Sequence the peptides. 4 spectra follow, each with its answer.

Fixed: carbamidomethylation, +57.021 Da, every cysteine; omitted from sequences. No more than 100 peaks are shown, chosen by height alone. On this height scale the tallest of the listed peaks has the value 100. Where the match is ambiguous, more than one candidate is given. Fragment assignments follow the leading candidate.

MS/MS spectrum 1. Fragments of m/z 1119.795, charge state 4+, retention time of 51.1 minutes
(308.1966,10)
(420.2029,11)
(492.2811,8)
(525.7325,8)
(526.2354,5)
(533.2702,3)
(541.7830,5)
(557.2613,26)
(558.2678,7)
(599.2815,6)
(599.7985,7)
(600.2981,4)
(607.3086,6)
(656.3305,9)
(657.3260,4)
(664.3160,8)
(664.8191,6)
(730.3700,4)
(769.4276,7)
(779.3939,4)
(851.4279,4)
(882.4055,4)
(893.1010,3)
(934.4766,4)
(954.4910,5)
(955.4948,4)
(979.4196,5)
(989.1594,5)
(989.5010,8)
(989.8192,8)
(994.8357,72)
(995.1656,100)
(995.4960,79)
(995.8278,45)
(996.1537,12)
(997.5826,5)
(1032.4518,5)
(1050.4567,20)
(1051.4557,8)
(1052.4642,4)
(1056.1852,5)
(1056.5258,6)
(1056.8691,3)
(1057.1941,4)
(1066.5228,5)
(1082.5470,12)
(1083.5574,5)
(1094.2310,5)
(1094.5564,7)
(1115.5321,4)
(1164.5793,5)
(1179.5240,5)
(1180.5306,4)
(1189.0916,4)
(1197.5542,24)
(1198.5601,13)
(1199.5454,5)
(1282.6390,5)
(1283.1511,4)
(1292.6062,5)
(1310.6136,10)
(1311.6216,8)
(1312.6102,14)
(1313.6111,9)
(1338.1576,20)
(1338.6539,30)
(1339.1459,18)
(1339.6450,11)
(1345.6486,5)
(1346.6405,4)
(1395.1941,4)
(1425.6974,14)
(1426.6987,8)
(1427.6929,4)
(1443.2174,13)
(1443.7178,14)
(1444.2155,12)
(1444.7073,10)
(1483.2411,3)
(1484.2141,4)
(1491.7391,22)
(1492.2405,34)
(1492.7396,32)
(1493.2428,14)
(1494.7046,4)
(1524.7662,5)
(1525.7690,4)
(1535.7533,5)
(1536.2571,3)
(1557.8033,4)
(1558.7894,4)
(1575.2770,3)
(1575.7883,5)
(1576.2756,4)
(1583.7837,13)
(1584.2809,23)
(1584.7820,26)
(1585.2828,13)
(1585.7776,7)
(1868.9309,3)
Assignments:
995.1656	y26^3+ isotope
995.4960	y26^3+ 2nd isotope
994.8357	y26^3+
995.8278	y26^3+ 3rd isotope
1492.2405	y26^2+ isotope
1492.7396	y26^2+ 2nd isotope
1338.6539	y23^2+ isotope
557.2613	y4
1584.7820	y28^2+ 2nd isotope
1584.2809	y28^2+ isotope
1491.7391	y26^2+
1050.4567	b9
1338.1576	y23^2+
1339.1459	y23^2+ 2nd isotope
1312.6102	y11
1425.6974	y12
1493.2428	y26^2+ 3rd isotope
1443.7178	y25^2+ isotope
1443.2174	y25^2+
1585.2828	y28^2+ 3rd isotope
1583.7837	y28^2+
1444.2155	y25^2+ 2nd isotope
1082.5470	y9
1339.6450	y23^2+ 3rd isotope
420.2029	y3
1310.6136	b11
308.1966	internal-PPL
1444.7073	y25^2+ 3rd isotope
1313.6111	y11 isotope
656.3305	y5
492.2811	internal-PSPPL
1051.4557	b9 isotope
1426.6987	y12 isotope
1311.6216	b11 isotope
769.4276	y6
558.2678	y4 isotope
599.2815	y10^2+
607.3086	internal-PPLPSD
1056.5258	y28^3+ isotope
1032.4518	b9-H2O
1575.7883	y28-NH3^2+ isotope
954.4910	y8
1524.7662	y13
541.7830	y9^2+
1179.5240	b10-H2O
1292.6062	b11-H2O
979.4196	b8
1066.5228	y18^2+
1083.5574	y9 isotope
1056.1852	y28^3+
1427.6929	y12 2nd isotope
1052.4642	b9 2nd isotope
1180.5306	b10-H2O isotope
1525.7690	y13 isotope
955.4948	y8 isotope
934.4766	y16^2+
1115.5321	precursor-NH3^4+
1494.7046	b13
1056.8691	y28^3+ 2nd isotope
1575.2770	y28-NH3^2+
1483.2411	y26-NH3^2+
533.2702	y9-NH3^2+
Ranked matches:
1. LWESM(+15.99)STQAFLPSPPLPSDMLTYTELVLDDQGQLVHMNR 0.99
Calculated mass: 4475.1487 Da
Bonds covered: 18 of 38

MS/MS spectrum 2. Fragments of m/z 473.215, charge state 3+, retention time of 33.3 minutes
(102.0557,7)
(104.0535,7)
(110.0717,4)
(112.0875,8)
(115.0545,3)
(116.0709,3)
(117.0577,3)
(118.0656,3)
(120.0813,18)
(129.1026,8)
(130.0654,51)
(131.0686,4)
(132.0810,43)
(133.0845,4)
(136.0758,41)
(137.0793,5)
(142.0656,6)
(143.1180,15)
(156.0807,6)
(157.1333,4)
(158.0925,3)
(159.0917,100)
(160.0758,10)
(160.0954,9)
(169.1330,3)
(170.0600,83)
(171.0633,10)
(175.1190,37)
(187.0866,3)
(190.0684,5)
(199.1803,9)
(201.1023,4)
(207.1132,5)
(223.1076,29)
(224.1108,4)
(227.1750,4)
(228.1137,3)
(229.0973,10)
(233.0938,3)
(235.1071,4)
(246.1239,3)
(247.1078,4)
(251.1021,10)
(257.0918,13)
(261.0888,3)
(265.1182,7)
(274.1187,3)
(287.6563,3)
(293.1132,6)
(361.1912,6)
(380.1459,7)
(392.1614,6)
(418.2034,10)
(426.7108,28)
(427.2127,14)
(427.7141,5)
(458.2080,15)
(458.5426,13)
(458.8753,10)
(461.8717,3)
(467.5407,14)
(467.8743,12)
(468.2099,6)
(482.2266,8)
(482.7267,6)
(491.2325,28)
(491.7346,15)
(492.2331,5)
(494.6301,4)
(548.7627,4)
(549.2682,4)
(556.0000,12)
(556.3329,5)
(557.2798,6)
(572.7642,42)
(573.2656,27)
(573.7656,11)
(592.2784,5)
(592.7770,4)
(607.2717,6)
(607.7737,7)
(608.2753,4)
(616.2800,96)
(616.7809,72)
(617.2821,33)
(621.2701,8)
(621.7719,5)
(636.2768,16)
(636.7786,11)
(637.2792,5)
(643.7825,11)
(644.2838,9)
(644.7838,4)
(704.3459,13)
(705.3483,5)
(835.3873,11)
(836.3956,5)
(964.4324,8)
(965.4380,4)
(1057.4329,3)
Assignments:
159.0917	imm W
616.2800	y9^2+
616.7809	y9^2+ isotope
572.7642	y8^2+
136.0758	imm Y
175.1190	y1
617.2821	y9^2+ 2nd isotope
223.1076	internal-SY-CO
491.2325	y7^2+
426.7108	y6^2+
573.2656	y8^2+ isotope
120.0813	imm F
491.7346	y7^2+ isotope
427.2127	y6^2+ isotope
467.5407	precursor-NH3^3+
704.3459	y5-NH3
467.8743	precursor-NH3^3+ isotope
573.7656	y8^2+ 2nd isotope
835.3873	y6-NH3
251.1021	internal-SY
418.2034	y3
160.0954	imm W isotope
112.0875	imm R-NH3
964.4324	y7-NH3
482.2266	y7-H2O^2+
265.1182	internal-YE-CO
102.0557	imm E
380.1459	internal-SYE
104.0535	imm M
607.7737	y9-H2O^2+ isotope
557.2798	y4-NH3
293.1132	internal-YE
361.1912	y5^2+
607.2717	y9-H2O^2+
482.7267	y7-H2O^2+ isotope
468.2099	precursor-NH3^3+ 2nd isotope
836.3956	y6-NH3 isotope
137.0793	imm Y isotope
705.3483	y5-NH3 isotope
492.2331	y7^2+ 2nd isotope
427.7141	y6^2+ 2nd isotope
965.4380	y7-NH3 isotope
224.1108	internal-SY-CO isotope
608.2753	y9-H2O^2+ 2nd isotope
246.1239	a2
233.0938	internal-EM-CO
261.0888	internal-EM
158.0925	y1-NH3
274.1187	b2
287.6563	y4^2+
Ranked matches:
1. WSYEMFRNER 0.99
Calculated mass: 1416.6245 Da
Bonds covered: 8 of 9

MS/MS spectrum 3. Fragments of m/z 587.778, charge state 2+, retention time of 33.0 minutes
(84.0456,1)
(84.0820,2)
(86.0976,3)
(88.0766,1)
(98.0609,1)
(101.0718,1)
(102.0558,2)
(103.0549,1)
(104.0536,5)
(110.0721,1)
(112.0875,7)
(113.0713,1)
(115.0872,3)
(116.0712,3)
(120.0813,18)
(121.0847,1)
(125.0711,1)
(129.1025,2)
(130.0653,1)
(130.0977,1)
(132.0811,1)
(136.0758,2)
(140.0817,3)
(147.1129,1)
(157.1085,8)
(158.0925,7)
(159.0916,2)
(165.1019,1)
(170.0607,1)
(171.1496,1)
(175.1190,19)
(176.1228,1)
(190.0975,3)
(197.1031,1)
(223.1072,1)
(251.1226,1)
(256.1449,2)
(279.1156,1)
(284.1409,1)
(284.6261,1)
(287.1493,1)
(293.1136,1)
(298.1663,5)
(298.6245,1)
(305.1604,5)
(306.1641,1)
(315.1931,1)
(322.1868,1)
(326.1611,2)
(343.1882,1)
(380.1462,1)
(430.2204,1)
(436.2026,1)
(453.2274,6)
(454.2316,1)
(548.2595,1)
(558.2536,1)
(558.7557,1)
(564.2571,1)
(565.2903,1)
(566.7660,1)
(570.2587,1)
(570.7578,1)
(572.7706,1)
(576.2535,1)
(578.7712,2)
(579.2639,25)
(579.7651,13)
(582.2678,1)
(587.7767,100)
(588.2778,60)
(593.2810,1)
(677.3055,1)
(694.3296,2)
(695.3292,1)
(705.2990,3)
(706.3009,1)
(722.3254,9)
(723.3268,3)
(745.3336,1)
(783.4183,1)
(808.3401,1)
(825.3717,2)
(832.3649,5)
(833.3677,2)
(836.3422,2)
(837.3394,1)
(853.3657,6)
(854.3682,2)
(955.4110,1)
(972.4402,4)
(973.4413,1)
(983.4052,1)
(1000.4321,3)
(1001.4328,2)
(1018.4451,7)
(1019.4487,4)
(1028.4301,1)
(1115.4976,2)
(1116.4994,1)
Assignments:
587.7767	precursor^2+
588.2778	precursor^2+ isotope
579.2639	precursor-NH3^2+
175.1190	y1
120.0813	imm F
579.7651	precursor-NH3^2+ isotope
722.3254	b5
157.1085	y1-H2O
112.0875	imm R-NH3
1018.4451	y7
158.0925	y1-NH3
853.3657	b6
453.2274	y3
832.3649	y6
305.1604	y2-NH3
104.0536	imm M
972.4402	a7
1019.4487	y7 isotope
1000.4321	b7
705.2990	b5-NH3
723.3268	b5 isotope
159.0916	imm W
578.7712	precursor-H2O^2+
1001.4328	b7 isotope
694.3296	a5
836.3422	b6-NH3
136.0758	imm Y
833.3677	y6 isotope
854.3682	b6 isotope
102.0558	imm E
825.3717	a6
326.1611	b2-NH3
593.2810	b4
973.4413	a7 isotope
745.3336	y5
121.0847	imm F isotope
436.2026	y3-NH3
84.0456	imm E-H2O
251.1226	internal-MF-CO
454.2316	y3 isotope
322.1868	y2
430.2204	b3
565.2903	a4
706.3009	b5-NH3 isotope
564.2571	y4-H2O
343.1882	b2
837.3394	b6-NH3 isotope
983.4052	b7-NH3
582.2678	y4
695.3292	a5 isotope
576.2535	b4-NH3
176.1228	y1 isotope
279.1156	internal-MF
293.1136	internal-YE
306.1641	y2-NH3 isotope
380.1462	internal-SYE
315.1931	a2
Ranked matches:
1. RWSYEMFR 0.99
Calculated mass: 1173.5389 Da
Bonds covered: 7 of 7

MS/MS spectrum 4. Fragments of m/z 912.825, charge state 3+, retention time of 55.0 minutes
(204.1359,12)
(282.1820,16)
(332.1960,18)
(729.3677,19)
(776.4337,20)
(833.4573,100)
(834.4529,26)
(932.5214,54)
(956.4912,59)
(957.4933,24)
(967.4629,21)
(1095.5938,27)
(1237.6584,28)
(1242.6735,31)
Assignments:
833.4573	y8
956.4912	b9
932.5214	y9
1242.6735	y11
1237.6584	b12
1095.5938	y10
957.4933	b9 isotope
776.4337	y7
729.3677	b6
332.1960	y3
282.1820	internal-API
204.1359	y2
Ranked matches:
1. LLCDQVVGAPIAVSAFYVGMSILQGK 0.90
Calculated mass: 2735.4390 Da
Bonds covered: 10 of 25

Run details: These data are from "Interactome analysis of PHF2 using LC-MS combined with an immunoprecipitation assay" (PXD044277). This sample is of Homo sapiens origin. Experimental condition: strain: HepG2; material: cells; genotype: overexpression of Flag/SBP-tagged PHF2; extract: streptavidin affinity pull-down; treatment: bait: Flag/SBP-PHF2. The protease used was trypsin. Which instrument and fragmentation? Q Exactive and HCD.